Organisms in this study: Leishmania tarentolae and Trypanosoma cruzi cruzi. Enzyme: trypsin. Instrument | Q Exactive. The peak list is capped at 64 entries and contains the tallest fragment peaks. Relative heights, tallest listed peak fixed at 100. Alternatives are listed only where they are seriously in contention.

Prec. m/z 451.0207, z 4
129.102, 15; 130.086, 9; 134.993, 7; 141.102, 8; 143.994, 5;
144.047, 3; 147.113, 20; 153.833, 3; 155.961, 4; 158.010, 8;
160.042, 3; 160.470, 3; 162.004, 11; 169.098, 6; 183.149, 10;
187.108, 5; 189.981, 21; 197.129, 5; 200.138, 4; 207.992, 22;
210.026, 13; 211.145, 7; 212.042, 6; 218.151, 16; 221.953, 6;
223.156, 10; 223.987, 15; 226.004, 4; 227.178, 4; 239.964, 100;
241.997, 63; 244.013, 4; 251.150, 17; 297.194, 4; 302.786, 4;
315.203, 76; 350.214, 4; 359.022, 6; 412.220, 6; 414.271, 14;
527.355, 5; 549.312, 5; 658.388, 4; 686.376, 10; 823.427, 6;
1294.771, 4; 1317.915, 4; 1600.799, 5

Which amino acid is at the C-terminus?
Lysine, symbol K.

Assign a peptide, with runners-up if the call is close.
* HLAQVHHPLQLLVPAK: 99%

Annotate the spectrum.
129.102 -> y1-H2O, 130.086 -> y1-NH3, 147.113 -> y1, 200.138 -> y2-H2O, 218.151 -> y2, 223.156 -> a2, 251.150 -> b2, 297.194 -> y3-H2O, 315.203 -> y3, 412.220 -> b7++, 414.271 -> y4, 527.355 -> y5, 549.312 -> b5, 686.376 -> b6, 823.427 -> b7

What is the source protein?
Uncharacterized protein (LtaPh_1706900, A0A640KEJ8, Leishmania tarentolae), residues 302 to 317.